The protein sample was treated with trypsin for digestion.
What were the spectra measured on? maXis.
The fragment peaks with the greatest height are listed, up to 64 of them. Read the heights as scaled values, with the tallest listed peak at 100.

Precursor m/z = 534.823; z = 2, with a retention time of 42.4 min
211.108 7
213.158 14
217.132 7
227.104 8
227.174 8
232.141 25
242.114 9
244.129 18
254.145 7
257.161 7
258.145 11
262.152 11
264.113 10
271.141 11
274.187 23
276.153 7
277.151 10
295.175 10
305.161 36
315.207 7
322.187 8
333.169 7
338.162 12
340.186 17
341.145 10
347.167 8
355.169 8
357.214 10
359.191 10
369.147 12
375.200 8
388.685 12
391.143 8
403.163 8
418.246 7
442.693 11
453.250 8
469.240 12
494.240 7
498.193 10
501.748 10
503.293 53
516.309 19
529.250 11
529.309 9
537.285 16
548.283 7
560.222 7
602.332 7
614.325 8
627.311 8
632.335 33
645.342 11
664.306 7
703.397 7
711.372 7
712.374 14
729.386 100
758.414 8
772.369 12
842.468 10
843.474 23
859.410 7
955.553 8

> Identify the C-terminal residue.
R = arginine.

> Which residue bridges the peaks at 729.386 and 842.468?
Delta = 113.082; match: leucine or isoleucine (L/I) (residue mass 113.084).

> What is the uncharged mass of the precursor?
A neutral mass of 1067.631 Da follows from (m/z − 1.00728) × 2.

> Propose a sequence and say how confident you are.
{"IILPELQSR": 0.99}

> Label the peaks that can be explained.
- y2, 262.152
- y4, 503.293
- y5, 632.335
- y6, 729.386
- y7, 842.468
- y8, 955.553
- b2, 227.174
- y5-18, 614.325
- y6-18, 711.372
- internal LPE, 340.186

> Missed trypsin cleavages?
No.

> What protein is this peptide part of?
Exportin-2 (CAS, Q9ZPY7), residues 468 to 476 (shared; other genes: 1).

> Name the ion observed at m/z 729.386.
m/z 729.386 = y6; the last 6 residues (PELQSR), charge 1+.

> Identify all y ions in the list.
y2, y4, y5, y6, y7 and y8.